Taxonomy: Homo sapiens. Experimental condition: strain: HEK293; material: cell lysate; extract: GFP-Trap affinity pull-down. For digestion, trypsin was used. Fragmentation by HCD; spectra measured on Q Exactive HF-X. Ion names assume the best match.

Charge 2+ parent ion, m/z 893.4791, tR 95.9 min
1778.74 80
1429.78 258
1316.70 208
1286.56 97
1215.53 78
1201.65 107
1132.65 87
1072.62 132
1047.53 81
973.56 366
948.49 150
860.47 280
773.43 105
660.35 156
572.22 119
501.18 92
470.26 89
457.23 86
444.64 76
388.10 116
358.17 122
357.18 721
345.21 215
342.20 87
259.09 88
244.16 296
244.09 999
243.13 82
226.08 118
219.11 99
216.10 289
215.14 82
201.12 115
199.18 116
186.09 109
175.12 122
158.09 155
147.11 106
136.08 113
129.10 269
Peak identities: 129.10: y1-H2O, 147.11: y1, 201.12: int IS, 215.14: int EI-CO, 216.10: a2, 226.08: b2-H2O, 243.13: int EI, 244.09: b2, 244.16: y2, 342.20: int ILD, 345.21: y3, 357.18: b3, 457.23: int LDEV, 470.26: b4, 660.35: y6, 773.43: y7, 860.47: y8, 973.56: y9, 1072.62: y10, 1201.65: y11, 1316.70: y12, 1429.78: y13
Candidate: NEILDEVISLSQ(deam)VTPK
Confidence in the match: probable, 95%
Modifications: deamidation on Q12
Formula: C78H132N18O29
Protein match: Dynamin-like GTPase OPA1, mitochondrial (OPA1, O60313)
Location: 599-614
Organism: Homo sapiens
Observed mass: 1784.944 Da